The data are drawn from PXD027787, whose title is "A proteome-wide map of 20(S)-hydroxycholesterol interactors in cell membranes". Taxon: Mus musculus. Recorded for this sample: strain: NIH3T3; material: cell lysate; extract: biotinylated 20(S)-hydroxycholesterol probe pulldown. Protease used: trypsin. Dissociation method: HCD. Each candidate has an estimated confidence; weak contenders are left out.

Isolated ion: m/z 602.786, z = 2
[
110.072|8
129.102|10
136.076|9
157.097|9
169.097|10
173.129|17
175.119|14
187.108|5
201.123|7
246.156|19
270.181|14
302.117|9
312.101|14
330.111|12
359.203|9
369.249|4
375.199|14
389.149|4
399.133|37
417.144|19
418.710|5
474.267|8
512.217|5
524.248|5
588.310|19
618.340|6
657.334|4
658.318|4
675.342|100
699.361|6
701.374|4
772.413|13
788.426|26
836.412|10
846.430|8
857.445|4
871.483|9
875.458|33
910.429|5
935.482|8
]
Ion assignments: y1 +R (175.12), y2 +A (246.16), y3 +E (375.20), y4 +V (474.27), y5 +N (588.31), y6 +S (675.34), y7 +L (788.43), y8 +S (875.46), b3 +C[Pyro-carbamidomethyl]SV (330.11), b4 +S (417.14), y6-H2O (657.33), y6-NH3 (658.32), y8-H2O (857.45), b3-H2O (312.10), b4-H2O (399.13), b5-H2O (512.22), a3 (302.12), a4 (389.15), SV-H2O internal (169.10), SL-CO internal (173.13), SV internal (187.11), SL internal (201.12)
Candidate sequences: {"C[Pyro-carbamidomethyl]SVSLSNVEAR": "fair, 70%", "something unlisted": "speculative, 30%"}